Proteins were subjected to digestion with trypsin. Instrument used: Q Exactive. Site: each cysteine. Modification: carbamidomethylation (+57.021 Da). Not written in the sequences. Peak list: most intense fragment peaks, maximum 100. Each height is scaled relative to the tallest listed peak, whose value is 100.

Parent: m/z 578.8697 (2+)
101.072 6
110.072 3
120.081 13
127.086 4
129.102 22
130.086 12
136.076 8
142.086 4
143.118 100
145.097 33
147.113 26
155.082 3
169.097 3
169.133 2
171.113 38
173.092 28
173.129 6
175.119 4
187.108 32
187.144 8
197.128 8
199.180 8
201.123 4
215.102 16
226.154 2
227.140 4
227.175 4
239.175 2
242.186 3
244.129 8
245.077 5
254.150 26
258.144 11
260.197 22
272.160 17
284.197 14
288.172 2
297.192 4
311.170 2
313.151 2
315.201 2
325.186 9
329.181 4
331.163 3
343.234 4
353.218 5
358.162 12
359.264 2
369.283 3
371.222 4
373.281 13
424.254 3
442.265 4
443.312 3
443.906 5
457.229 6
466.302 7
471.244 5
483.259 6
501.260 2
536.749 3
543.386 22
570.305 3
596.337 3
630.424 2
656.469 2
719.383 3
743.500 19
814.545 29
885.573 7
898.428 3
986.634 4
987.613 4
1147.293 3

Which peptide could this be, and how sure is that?
GITAASIGLLLK
Estimated probability: 0.99

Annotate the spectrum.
{"143.118": "a2", "171.113": "b2", "145.097": "int TA-CO", "814.545": "y8", "173.092": "int TA", "254.150": "b3-H2O", "147.113": "y1", "260.197": "y2", "543.386": "y5", "129.102": "y1-H2O", "743.500": "y7", "272.160": "b3", "284.197": "int IGL", "373.281": "y3", "130.086": "y1-NH3", "258.144": "int SIG", "325.186": "b4-H2O", "199.180": "int LL-CO", "244.129": "int TAA", "885.573": "y9", "173.129": "int SI-CO", "483.259": "b6-H2O", "329.181": "int ASIG", "986.634": "y10", "201.123": "int SI", "227.175": "int LL", "242.186": "y2-H2O", "331.163": "int TAAS", "596.337": "b7-H2O", "155.082": "int TA-H2O", "656.469": "y6", "501.260": "b6"}

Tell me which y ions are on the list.
y1, y2, y3, y5, y6, y7, y8, y9 and y10.

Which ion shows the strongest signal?
The ion at m/z 143.118 is a2, corresponding to the first 2 residues (GI), charge 1+, minus CO.

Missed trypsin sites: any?
Zero.